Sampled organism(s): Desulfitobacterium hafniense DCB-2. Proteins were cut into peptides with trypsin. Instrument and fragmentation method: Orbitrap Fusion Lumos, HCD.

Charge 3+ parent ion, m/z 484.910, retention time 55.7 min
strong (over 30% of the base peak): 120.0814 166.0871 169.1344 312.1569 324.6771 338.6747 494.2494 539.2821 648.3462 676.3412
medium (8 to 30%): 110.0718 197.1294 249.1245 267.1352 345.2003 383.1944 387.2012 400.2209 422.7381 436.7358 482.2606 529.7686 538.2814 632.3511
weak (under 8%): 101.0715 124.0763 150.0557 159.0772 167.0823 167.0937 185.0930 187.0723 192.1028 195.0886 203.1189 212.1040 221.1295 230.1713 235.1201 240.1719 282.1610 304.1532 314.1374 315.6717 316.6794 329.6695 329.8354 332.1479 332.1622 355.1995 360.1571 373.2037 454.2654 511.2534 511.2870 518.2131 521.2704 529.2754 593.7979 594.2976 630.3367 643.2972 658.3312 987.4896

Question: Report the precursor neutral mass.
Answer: 1451.708 Da, which is the difference m/z − 1.00728 multiplied by 3.

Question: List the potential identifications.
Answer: (tmt)-DHGHPVDAQTF
Match probability: 0.99

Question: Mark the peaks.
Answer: 676.3412 b4 | 120.0814 immonium F | 494.2494 b7++ | 338.6747 b4++ | 166.0871 y1 | 312.1569 internal PVD | 539.2821 b3 | 648.3462 a4 | 169.1344 internal PV-CO | 110.0718 immonium H | 267.1352 y2 | 345.2003 b1 | 482.2606 b2 | 529.7686 b8++ | 383.1944 internal PVDA | 436.7358 b6++ | 387.2012 b5++ | 197.1294 internal PV | 249.1245 y2-H2O | 454.2654 a2 | 167.0937 internal HG-CO | 101.0715 immonium Q | 511.2534 internal PVDAQ | 987.4896 b7 | 594.2976 b9++ isotope | 511.2870 a3 | 329.6695 b4-H2O++ | 235.1201 internal HP | 230.1713 whole tag | 195.0886 internal HG | 521.2704 b3-H2O | 658.3312 b4-H2O | 593.7979 b9++ | 187.0723 internal DA | 159.0772 internal DA-CO | 332.1479 internal HGH

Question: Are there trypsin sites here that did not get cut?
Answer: Zero.